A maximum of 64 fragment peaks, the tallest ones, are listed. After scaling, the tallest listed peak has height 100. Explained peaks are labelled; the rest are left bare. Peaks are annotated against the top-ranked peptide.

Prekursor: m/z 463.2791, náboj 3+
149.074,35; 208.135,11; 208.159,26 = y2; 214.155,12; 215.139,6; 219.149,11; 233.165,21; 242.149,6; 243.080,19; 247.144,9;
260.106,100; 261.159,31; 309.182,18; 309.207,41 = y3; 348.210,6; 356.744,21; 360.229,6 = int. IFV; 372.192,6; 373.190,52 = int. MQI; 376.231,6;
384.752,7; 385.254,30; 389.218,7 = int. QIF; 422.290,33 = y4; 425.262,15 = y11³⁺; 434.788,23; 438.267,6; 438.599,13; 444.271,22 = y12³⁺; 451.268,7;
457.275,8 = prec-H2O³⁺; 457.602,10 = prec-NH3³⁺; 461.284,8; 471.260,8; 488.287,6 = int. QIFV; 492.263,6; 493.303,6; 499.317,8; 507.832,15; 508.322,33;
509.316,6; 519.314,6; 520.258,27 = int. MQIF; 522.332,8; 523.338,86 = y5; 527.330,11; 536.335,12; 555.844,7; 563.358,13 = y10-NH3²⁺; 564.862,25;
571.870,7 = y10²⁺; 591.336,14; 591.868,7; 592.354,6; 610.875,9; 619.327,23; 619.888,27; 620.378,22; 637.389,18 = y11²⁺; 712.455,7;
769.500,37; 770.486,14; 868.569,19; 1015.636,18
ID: GGMQIFVK[Label:2H(4)]TLTGK[Label:2H(4)] (0.99)
Calculated mass: 1386.8145 Da
Mass error: +0.7 ppm
Residues the ladder does not order: Q4-K8, G12-K13

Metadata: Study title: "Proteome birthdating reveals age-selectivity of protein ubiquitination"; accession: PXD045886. Taxon: Homo sapiens. Sample details: treatment: vehicle (DMSO). Proteins were cut into peptides with trypsin. Instrument: Orbitrap Fusion Lumos, HCD.